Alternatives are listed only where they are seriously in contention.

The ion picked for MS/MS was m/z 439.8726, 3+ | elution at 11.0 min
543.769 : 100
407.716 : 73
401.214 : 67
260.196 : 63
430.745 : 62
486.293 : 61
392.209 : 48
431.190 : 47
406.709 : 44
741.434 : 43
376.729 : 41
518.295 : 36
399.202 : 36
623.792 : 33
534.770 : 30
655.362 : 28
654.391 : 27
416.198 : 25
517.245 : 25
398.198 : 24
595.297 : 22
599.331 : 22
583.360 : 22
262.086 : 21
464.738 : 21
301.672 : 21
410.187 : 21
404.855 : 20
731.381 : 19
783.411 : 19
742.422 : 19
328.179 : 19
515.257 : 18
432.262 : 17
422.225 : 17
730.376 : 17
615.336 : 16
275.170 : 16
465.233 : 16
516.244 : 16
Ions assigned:
275.17 → y3
518.30 → y6
655.36 → y7
328.18 → y7²⁺
464.74 → y9²⁺
515.26 → y10²⁺
543.77 → y11²⁺
623.79 → y12²⁺
534.77 → y11-H2O²⁺
Top hit: AC[+57.0215]GTSWHSGVAGK
Confidence: 99%
Modified residues: carbamidomethylation on C2; Chemical formula: C55H84N18O18S; Intensity explained: 23%; Bonds covered: 7 of 12; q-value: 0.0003; From protein: Glutamine--fructose-6-phosphate aminotransferase [isomerizing] (glmS, A0AAE6FX39); Organism: Myxococcus xanthus; Precursor neutral mass: 1316.596 Da; Termini: one end was not made by the enzyme; Order not shown by the fragments: S5-W6, S8-V10, A11-K13

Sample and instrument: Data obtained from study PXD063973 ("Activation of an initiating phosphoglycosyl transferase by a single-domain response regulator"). The sample originates from Myxococcus xanthus DK 1622. The study asks how the phosphorylated single-domain response regulator EpsW activates exopolysaccharide biosynthesis in Myxococcus xanthus. It compares whole-cell proteomes of an epsW deletion mutant and wild type, and uses MiniTurbo proximity labelling (mTurbo-EpsW versus an sfGFP-mTurbo control) in wild type, difE and difD difG mutant backgrounds to find EpsW interaction partners. Conditions of this sample: strain: DK1622 background; material: cells. Protein digestion was performed with trypsin. MS/MS on Orbitrap Exploris 480, fragmentation by HCD.